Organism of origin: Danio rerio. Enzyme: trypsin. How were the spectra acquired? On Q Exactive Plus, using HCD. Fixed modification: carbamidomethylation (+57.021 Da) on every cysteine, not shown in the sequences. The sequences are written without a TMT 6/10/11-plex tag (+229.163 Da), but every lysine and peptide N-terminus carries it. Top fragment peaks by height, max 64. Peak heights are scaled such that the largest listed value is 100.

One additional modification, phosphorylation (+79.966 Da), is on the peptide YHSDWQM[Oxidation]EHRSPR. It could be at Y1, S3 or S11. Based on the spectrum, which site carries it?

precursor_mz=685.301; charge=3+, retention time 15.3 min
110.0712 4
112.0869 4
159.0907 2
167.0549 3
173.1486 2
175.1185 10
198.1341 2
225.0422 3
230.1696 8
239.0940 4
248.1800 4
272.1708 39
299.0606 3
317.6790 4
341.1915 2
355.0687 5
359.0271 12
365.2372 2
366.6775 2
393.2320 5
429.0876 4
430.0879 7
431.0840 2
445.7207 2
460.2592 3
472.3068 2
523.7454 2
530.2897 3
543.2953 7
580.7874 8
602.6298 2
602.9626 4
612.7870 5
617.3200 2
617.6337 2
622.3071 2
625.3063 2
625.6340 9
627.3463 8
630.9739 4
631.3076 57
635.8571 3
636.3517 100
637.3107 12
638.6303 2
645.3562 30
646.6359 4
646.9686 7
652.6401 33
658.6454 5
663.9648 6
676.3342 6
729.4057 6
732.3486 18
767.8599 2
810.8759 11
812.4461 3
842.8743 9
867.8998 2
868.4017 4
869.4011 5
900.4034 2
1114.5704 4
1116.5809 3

The fragment evidence, b4++ at 366.6775, b6++ at 523.7454 and b4+ at 732.3486, agrees with S11 but not with S3. Placement on S11 fits b1+ at 393.2320, b2+ at 530.2897 and b4+ at 732.3486; placement on Y1 does not. The location is S11: YHSDWQM[Oxidation]EHRS[Phospho]PR.

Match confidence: high, 99%
Explained peaks: 110.07 -> Imm-H | 112.09 -> Imm-R-NH3 | 159.09 -> Imm-W | 175.12 -> y1+ | 230.17 -> whole tag | 272.17 -> y2+ | 317.68 -> y5-H3PO4++ | 341.19 -> y3-H3PO4+ | 365.24 -> a1+ | 366.68 -> b4++ | 393.23 -> b1+ | 523.75 -> b6++ | 530.29 -> b2+ | 612.79 -> y9-H3PO4++ | 617.32 -> b3+ | 652.64 -> parent-H3PO4+++ | 663.96 -> parent-CH4SO+++ | 732.35 -> b4+ | 842.87 -> b11-H3PO4++